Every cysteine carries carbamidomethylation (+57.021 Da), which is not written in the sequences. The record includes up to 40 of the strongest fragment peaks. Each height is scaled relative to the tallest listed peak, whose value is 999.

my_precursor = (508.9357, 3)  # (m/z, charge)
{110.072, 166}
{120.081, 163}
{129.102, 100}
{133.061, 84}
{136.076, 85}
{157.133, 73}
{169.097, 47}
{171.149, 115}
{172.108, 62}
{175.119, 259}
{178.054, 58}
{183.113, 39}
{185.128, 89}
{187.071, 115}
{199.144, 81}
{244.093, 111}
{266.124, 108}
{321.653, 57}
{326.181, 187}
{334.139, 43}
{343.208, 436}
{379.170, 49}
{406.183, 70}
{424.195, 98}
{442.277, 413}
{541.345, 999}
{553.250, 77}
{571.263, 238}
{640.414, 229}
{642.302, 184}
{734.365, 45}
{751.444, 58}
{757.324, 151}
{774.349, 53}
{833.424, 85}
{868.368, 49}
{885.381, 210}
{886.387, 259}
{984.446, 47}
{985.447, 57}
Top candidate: HQGTFADQVVVPAR
Reliability: very high
Elemental formula: C67H105N21O20 | Theoretical neutral mass: 1523.7845 Da | Error: +0.5 ppm | Source protein: NADPH:quinone reductase and related Zn-dependent oxidoreductase (RAM_34220, A0A9R0P2X9) | Protein positions: 106-119 | Precursor neutral mass: 1523.785 Da
Peak labels:
541.345	y5
343.208	y3
442.277	y4
175.119	y1
571.263	b5
640.414	y6
885.381	b8
326.181	y3-NH3
642.302	b6
110.072	imm. H
120.081	imm. F
757.324	b7
187.071	internal AD
171.149	internal VV-CO
244.093	internal DQ
266.124	b2
424.195	b4
199.144	internal VV
553.250	b5-H2O
406.183	b4-H2O
172.108	y3(2+)
751.444	y7-NH3
321.653	b6(2+)
985.447	b9 13C
379.170	b7(2+)
868.368	b8-NH3
984.446	b9
169.097	internal PA
334.139	internal FAD

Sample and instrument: The sample originates from Amycolatopsis mediterranei S699. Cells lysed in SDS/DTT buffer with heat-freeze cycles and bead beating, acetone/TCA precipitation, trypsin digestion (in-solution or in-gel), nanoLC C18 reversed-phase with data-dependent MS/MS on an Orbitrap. Sample conditions: material: cells. The proteins underwent trypsin digestion. Mass spectrometer: Q Exactive.